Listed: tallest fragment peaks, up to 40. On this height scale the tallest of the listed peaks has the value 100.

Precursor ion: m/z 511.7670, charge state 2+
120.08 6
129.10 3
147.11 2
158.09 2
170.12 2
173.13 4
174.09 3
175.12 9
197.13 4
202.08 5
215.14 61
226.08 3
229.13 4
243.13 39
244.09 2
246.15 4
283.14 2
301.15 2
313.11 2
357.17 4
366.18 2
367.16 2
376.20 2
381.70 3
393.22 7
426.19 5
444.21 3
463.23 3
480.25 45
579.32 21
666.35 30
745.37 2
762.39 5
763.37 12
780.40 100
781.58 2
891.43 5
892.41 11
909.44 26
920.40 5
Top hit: LENSVSFAR - confident, 99%
Precursor error: +0.2 ppm
Backbone bonds with an ion: 8 of 8
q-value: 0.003
Source protein: Clustered mitochondria protein homolog (clu-1, P34466)
Position in protein: 774-782
Protein's organism: Caenorhabditis elegans
Measured neutral mass: 1021.519 Da
Residues the ladder does not order: none
Ions assigned: 780.40 y7, 215.14 a2, 480.25 y4, 243.13 b2, 666.35 y6, 909.44 y8, 579.32 y5, 763.37 y7-NH3, 892.41 y8-NH3, 175.12 y1, 393.22 y3, 120.08 imm. F, 426.19 b4-H2O, 891.43 y8-H2O, 202.08 int. NS, 762.39 y7-H2O, 357.17 b3, 229.13 y2-NH3, 246.15 y2, 174.09 int. NS-CO, 226.08 int. EN-H2O, 444.21 b4, 381.70 y7-H2O(2+), 463.23 y4-NH3, 244.09 int. EN, 283.14 int. NSV-H2O, 301.15 int. NSV, 376.20 y3-NH3, 158.09 y1-NH3

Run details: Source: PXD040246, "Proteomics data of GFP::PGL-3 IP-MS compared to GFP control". The sample was taken from Caenorhabditis elegans. Recorded for this sample: material: embryos; treatment: heat stress (26 °C); extract: GFP-Trap immunoprecipitation. Enzyme: trypsin. Mass spectrometer Orbitrap Exploris 480, fragmentation HCD.